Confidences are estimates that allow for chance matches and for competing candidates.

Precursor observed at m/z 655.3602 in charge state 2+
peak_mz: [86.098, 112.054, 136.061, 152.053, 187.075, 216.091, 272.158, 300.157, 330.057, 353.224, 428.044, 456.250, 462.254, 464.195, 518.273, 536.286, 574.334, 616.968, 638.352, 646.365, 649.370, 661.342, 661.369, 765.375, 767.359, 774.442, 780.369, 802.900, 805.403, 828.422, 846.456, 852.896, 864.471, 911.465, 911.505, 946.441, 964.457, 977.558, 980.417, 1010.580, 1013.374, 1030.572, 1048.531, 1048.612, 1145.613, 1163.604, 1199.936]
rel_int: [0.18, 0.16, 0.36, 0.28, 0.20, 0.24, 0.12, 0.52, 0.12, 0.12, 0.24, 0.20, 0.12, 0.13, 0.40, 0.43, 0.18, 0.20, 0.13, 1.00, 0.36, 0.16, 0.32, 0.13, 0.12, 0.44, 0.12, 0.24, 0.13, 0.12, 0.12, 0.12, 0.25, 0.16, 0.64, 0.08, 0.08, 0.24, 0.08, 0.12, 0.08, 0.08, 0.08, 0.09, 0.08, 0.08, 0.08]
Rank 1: EGLVHISQIADK 99%
Modifications: none | Elemental formula: C57H96N16O19 | Calculated mass: 1308.7038 Da | Mass error: +1.6 ppm | Organism: Escherichia coli | Residues the ladder does not order: E1-G2, A10-D11
Labelled peaks: 86.098 immonium L/I, 187.075 b2, 272.158 a3, 300.157 b3, 456.250 y8(2+), 518.273 b5-H2O, 536.286 b5, 574.334 y5, 646.365 precursor-H2O(2+), 649.370 b6, 661.342 y6, 774.442 y7, 846.456 b8-H2O, 864.471 b8, 911.505 y8, 977.558 b9, 1010.580 y9, 1030.572 b10-H2O, 1145.613 b11-H2O, 1163.604 b11

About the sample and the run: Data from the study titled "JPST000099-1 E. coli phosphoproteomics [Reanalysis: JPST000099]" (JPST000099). The analysed material came from Escherichia coli. Sample details: extract: phosphopeptide enrichment. Proteins were proteolysed with trypsin. Mass spectrometer: TripleTOF 5600.